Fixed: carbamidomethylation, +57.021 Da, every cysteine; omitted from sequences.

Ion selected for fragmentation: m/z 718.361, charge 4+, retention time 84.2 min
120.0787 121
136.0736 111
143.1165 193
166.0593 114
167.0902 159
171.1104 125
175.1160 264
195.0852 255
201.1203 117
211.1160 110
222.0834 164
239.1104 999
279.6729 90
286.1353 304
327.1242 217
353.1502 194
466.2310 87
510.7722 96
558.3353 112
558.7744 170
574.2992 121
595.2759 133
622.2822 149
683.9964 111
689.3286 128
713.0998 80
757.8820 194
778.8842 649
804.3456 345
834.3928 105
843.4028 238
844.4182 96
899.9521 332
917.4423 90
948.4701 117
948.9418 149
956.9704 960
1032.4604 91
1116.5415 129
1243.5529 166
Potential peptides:
  GLDIPHVAHVVNFDLPNDIDDYVHR (0.90)
Molecular formula: C129H192N36O39
Cleavages seen: 10 of 24
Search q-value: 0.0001
Precursor neutral mass: 2869.415 Da
Residues whose order the peaks leave open: G1-L2, I4-D14, P16-N17, Y22-H24
Fragment matches:
- 175.1160: y(1)
- 574.2992: y(4)
- 689.3286: y(5)
- 804.3456: y(6)
- 917.4423: y(7)
- 1032.4604: y(8)
- 1243.5529: y(10)
- 622.2822: y(10)^2+
- 171.1104: b(2)
- 286.1353: b(3)
- 757.8820: b(14)^2+
- 143.1165: a(2)
- 327.1242: int. PND
- 120.0787: immonium F
- 136.0736: immonium Y

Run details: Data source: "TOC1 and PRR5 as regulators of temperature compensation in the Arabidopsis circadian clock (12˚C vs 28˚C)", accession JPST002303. The biological source of the sample is Arabidopsis thaliana. The study asks how the Arabidopsis circadian clock keeps a period near 24 h across ambient temperatures, focusing on the clock proteins TOC1 and PRR5 and their temperature-dependent degradation by the E3 ligase LKP2. These proteomics runs compare plants at 12 °C and 28 °C. Protein digestion was performed with trypsin. Instrument: Orbitrap Exploris 480; fragmentation: HCD.